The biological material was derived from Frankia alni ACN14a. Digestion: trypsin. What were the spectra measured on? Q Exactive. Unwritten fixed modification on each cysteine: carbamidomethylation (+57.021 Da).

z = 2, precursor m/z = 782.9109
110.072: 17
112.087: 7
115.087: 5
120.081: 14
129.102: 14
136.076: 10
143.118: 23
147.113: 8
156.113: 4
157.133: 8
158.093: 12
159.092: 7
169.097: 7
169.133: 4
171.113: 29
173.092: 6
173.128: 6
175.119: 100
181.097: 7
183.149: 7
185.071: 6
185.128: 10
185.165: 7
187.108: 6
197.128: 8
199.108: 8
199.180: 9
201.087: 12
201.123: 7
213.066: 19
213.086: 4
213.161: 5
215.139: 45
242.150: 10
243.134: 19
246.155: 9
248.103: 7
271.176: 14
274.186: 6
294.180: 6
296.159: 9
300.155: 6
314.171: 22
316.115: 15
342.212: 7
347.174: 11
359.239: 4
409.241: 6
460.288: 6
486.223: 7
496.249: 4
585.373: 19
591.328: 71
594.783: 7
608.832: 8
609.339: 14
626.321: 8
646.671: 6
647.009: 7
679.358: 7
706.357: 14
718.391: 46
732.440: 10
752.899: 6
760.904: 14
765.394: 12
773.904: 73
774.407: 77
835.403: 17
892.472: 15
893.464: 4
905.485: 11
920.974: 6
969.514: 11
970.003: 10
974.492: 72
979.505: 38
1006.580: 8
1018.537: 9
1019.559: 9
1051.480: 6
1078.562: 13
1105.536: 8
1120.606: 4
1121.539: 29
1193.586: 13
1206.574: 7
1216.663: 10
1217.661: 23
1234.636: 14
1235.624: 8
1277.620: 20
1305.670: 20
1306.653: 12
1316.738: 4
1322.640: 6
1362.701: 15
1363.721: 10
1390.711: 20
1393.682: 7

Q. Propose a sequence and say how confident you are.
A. EIALFREDMTALR
Estimated probability: 0.99
Could also be: none

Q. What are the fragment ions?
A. y(1) (175.119), y(3) (359.239), y(4) (460.288), y(5) (591.328), y(6) (706.357), y(7) (835.403), y(8) 2+ (496.249), y(10) 2+ (626.321), y(12) 2+ (718.391), b(2) (243.134), b(3) (314.171), b(8) (974.492), b(9) (1105.536), b(10) (1206.574), b(11) (1277.620), b(12) (1390.711), y(1)-NH3 (158.093), y(2)-NH3 (271.176), y(3)-NH3 (342.212), y(9)-NH3 (1121.539), y(10)-NH3 (1234.636), y(11)-NH3 (1305.670), b(3)-H2O (296.159), b(4)-H2O (409.241), b(10)-H2O 2+ (594.783), a(2) (215.139), a(12) (1362.701), precursor-H2O 2+ (773.904), precursor-NH3 2+ (774.407), int(IA-CO) (157.133), int(TA) (173.092), int(IA) (185.128), immonium R-NH3 (112.087), immonium F (120.081)

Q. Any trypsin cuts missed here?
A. Cleavage was missed after R6, for a total of 1.

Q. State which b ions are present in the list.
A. b2, b3, b8, b9, b10, b11 and b12.

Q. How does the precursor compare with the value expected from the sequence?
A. The calculated m/z is 782.9112, so the error is -0.4 ppm.

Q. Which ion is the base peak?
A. The peak at m/z 175.119 belongs to y(1), i.e. the last residue (R), charge 1+.